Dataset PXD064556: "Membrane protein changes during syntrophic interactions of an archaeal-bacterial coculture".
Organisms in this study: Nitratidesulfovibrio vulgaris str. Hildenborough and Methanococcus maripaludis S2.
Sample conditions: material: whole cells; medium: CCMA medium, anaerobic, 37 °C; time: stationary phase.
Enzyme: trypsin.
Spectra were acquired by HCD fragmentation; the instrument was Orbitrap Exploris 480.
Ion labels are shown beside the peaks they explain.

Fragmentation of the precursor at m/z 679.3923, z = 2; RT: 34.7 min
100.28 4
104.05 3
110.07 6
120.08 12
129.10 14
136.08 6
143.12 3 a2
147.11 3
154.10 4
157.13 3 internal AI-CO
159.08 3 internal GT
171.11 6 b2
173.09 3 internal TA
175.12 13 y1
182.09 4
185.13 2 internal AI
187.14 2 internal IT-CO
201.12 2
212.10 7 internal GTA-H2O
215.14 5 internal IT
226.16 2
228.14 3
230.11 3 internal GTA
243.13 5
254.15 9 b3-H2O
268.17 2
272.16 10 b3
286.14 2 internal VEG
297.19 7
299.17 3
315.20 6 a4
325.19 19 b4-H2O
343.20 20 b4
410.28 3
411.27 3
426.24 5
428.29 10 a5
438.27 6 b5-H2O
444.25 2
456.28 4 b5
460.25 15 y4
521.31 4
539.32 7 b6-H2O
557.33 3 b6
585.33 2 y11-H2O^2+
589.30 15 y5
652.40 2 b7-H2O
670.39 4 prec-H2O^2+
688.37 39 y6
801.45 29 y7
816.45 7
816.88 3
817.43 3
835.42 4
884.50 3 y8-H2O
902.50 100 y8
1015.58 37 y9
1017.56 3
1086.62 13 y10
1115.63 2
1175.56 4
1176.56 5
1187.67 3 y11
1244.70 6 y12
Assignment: LGTAITIVEGLDR
Estimated confidence: confident, 99%
Chemical formula: C59H104N16O20
Matched intensity: 77%
From protein: 2-oxoglutarate dehydrogenase, E3 component, lipoamide dehydrogenase (lpdA, Q72C61)
Residues: 192-204
Protein's organism: Nitratidesulfovibrio vulgaris
Order taken from the database: G10-D12